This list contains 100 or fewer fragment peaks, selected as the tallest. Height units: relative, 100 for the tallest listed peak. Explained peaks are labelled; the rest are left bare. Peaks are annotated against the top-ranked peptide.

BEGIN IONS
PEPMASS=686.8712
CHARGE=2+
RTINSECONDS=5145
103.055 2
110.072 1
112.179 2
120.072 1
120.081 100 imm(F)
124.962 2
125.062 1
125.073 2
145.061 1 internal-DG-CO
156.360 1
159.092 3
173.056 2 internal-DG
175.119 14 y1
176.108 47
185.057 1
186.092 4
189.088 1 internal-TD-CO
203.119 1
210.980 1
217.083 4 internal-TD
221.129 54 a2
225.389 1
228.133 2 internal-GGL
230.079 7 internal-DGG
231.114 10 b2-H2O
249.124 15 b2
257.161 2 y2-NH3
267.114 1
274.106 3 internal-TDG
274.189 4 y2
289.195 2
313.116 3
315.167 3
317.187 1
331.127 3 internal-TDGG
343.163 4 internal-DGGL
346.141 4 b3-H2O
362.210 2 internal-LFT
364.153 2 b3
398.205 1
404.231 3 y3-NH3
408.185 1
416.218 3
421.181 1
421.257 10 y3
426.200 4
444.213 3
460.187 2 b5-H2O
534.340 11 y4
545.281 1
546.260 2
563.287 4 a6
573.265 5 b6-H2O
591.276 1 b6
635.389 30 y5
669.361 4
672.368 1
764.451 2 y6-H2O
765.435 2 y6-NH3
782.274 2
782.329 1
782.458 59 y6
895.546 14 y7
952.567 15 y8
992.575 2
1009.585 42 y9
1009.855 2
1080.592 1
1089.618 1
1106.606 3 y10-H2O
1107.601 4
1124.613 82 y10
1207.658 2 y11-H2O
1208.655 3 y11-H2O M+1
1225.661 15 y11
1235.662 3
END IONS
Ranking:
  FTDGGLFTLFVR: confident, 99%
PTMs: none
Theoretical neutral mass: 1371.7187 Da
Precursor error: +6.7 ppm
Bond coverage: 11 of 11
Protein: Cytochrome b-c1 complex subunit 2, mitochondrial (QCR2, P07257)
Precursor neutral mass: 1371.728 Da

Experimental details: Organism(s): Saccharomyces cerevisiae. Sample details: material: mitochondria; genotype: wild type; method: Orbitrap Exploris 480, DDA positive mode. Digestion protease: trypsin. Which fragmentation method? HCD.